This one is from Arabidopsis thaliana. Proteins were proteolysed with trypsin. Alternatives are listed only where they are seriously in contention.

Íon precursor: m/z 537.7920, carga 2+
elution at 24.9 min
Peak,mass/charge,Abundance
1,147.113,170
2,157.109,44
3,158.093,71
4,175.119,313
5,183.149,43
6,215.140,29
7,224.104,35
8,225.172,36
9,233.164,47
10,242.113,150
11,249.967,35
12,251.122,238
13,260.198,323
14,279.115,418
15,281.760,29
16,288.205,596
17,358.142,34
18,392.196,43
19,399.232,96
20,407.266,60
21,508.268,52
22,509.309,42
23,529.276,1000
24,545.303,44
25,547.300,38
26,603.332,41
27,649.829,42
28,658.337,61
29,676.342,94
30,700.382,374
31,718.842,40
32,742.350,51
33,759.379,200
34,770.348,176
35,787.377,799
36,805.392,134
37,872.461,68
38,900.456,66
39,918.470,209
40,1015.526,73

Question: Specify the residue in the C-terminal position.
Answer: Arginine, R.

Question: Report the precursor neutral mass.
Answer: Multiplying (m/z − 1.00728) by 2 gives a neutral mass of 1073.569 Da.

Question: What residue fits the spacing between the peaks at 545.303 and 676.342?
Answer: Gap 131.039: methionine (M), residue mass 131.040.

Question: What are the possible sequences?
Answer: RLEMQELR
Estimated confidence: 0.99

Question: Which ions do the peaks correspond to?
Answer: y1-H2O = 157.109, y1-NH3 = 158.093, y1 = 175.119, y2 = 288.205, b3 = 399.232, precursor-NH3^2+ = 529.276, y4 = 545.303, b5 = 658.337, y5 = 676.342, a6 = 759.379, b6-NH3 = 770.348, b6 = 787.377, y6 = 805.392, a7 = 872.461, b7 = 900.456, y7 = 918.470

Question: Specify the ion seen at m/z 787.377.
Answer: m/z 787.377 represents b6, namely the first 6 residues (RLEMQE), charge 1+.